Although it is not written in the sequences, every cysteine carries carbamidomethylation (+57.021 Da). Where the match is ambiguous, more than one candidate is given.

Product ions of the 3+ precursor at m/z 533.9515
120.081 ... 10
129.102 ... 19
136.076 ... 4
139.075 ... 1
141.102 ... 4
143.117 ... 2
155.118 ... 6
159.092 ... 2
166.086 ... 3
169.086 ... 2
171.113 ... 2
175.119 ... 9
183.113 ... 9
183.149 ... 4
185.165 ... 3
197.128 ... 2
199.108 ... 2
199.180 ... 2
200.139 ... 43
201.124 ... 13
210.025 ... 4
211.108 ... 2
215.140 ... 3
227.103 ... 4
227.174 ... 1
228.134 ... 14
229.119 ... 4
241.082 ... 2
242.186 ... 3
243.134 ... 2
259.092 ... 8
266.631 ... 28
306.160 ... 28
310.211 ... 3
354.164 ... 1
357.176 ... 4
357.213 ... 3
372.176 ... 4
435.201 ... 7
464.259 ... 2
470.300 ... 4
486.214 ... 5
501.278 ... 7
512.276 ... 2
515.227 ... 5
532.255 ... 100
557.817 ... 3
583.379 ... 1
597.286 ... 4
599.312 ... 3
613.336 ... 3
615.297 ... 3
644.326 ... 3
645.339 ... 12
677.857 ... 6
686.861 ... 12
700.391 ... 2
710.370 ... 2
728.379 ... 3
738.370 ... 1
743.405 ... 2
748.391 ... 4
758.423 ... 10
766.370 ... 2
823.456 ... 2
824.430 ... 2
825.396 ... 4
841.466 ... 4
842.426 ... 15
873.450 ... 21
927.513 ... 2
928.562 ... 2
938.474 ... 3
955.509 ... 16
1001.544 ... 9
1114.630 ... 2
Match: NLEEIKDLLPEMR
Estimated confidence: almost certain
Lower-ranked matches: nothing close
Elemental formula: C69H118N18O23S
Calculated mass: 1598.8338 Da
Precursor mass error: -0.7 ppm
Share of listed intensity explained: 78%
Cleavages seen: 12 of 12
Protein: Ribonuclease T2 (RNASET2, O00584)
Protein positions: 82-94
Order taken from the database: none
Peak labels: 175.12 [y1+], 199.11 [internal PE-CO], 199.18 [internal LL-CO], 200.14 [a2+], 201.12 [internal DL-CO], 211.11 [b2-NH3+], 215.14 [internal LE-CO], 227.10 [internal PE], 227.17 [internal LL], 228.13 [b2+], 229.12 [internal DL], 241.08 [internal EE-H2O], 242.19 [internal IK], 243.13 [internal LE], 259.09 [internal EE], 266.63 [y4++], 306.16 [y2+], 354.16 [internal LEE-H2O], 357.18 [b3+], 357.21 [internal IKD], 372.18 [internal LEE], 435.20 [y3+], 470.30 [internal IKDL], 486.21 [b4+], 501.28 [y8++], 515.23 [y4-NH3+], 532.26 [y4+], 557.82 [y9++], 613.34 [y10-H2O++], 645.34 [y5+], 677.86 [y11-H2O++], 686.86 [y11++], 710.37 [b6-NH3+], 743.41 [y12++], 758.42 [y6+], 825.40 [b7-NH3+], 842.43 [b7+], 873.45 [y7+], 927.51 [a8+], 955.51 [b8+], 1001.54 [y8+], 1114.63 [y9+]

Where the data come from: Sample origin: Homo sapiens. Sample details: material: lung tissue; clinical group: lung adenocarcinoma tumor; method: nanoLC-MS/MS, Q Exactive Plus, data-dependent, label-free. Fragment ions were generated by HCD.